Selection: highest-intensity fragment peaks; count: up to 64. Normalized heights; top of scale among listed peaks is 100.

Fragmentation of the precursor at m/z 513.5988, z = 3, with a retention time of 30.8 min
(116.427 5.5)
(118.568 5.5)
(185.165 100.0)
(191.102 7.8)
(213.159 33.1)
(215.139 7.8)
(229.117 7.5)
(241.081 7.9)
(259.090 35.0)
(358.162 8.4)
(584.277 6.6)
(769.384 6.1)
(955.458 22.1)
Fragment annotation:
  191.102 y2 +TA
  584.277 y6
  955.458 y10
  213.159 b2 +LV
  185.165 a2
  229.117 int VE
  241.081 int EE-H2O
  259.090 int EE
  358.162 int VEE
Ranked matches:
#1 LVEEIGEGKHAGQTA: high, 90%
Matched intensity: 90%
Backbone bonds with an ion: 4 of 14
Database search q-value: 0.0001
Precursor neutral mass: 1537.775 Da
Order not fixed by the main ion series: L1-V2, E3-I5, G6-K9, H10-Q13, T14-A15

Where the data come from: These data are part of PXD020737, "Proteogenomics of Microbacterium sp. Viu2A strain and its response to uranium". The sample was obtained from Microbacterium sp. The sample: strain: Viu2A. The digest was prepared with trypsin. Data acquired on Q Exactive HF.